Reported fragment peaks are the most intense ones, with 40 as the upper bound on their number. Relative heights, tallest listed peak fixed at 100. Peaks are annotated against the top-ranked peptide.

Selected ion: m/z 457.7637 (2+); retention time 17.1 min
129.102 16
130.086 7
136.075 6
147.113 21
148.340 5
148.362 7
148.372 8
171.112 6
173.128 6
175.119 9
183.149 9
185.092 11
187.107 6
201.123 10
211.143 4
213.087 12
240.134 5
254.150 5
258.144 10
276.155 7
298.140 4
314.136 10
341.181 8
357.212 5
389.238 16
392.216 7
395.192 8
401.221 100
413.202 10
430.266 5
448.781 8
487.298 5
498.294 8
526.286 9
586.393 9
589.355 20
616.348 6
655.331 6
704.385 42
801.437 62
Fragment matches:
129.102	y1-H2O
130.086	y1-NH3
147.113	y1
173.128	int. TV-CO
183.149	a2
185.092	int. PD-CO
201.123	int. TV
211.143	b2
213.087	int. PD
258.144	y2-H2O
276.155	y2
314.136	int. PDT
389.238	y3
392.216	y7-H2O++
401.221	y7++
413.202	int. PDTV
498.294	a5
526.286	b5
589.355	y5
655.331	int. PDTVLE
704.385	y6
801.437	y7
Suggested sequence: IPDTVLEK 0.95
PTMs: none
Calculated monoisotopic mass: 913.5120 Da
Mass error: +0.9 ppm
Matched intensity: 78%
Bond coverage: 6 of 7
Residues the ladder does not order: T4-V5

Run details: Sample species: Mus musculus. Sample details: strain: HEK293T; extract: trypsin digest. Proteins were digested with trypsin. The instrument in this experiment was Orbitrap Fusion Lumos.